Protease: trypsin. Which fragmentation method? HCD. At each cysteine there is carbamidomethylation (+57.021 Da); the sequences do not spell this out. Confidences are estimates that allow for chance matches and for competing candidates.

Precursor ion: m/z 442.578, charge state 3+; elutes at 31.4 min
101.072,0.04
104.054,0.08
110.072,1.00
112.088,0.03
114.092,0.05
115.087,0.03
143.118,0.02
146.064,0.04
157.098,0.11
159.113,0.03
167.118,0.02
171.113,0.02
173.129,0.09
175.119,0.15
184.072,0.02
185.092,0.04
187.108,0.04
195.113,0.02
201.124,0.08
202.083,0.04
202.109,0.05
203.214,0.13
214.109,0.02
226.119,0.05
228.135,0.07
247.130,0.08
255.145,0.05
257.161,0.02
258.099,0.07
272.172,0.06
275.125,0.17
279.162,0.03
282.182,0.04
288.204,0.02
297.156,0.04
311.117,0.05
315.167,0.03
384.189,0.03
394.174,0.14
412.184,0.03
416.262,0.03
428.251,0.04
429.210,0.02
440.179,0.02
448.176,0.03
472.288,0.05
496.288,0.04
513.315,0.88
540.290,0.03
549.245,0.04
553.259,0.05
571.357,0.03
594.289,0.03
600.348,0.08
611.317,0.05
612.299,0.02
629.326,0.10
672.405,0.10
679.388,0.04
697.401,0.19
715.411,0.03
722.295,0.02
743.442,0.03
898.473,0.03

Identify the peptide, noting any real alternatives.
LSVQSNPSPQLR
Confidence: confident, 99%

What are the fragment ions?
101.072 = imm(Q), 112.088 = imm(R-NH3), 173.129 = a2, 175.119 = y1, 201.124 = b2, 257.161 = y4^2, 282.182 = b3-H2O, 288.204 = y2, 297.156 = internal-SVQ-H2O, 315.167 = internal-SVQ, 416.262 = y3, 428.251 = b4, 429.210 = internal-VQSN, 496.288 = y4-NH3, 513.315 = y4, 600.348 = y5, 611.317 = b6-H2O, 612.299 = b6-NH3, 629.326 = b6, 679.388 = y6-H2O, 697.401 = y6, 898.473 = y8

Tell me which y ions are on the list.
y1, y2, y3, y4, y5, y6 and y8.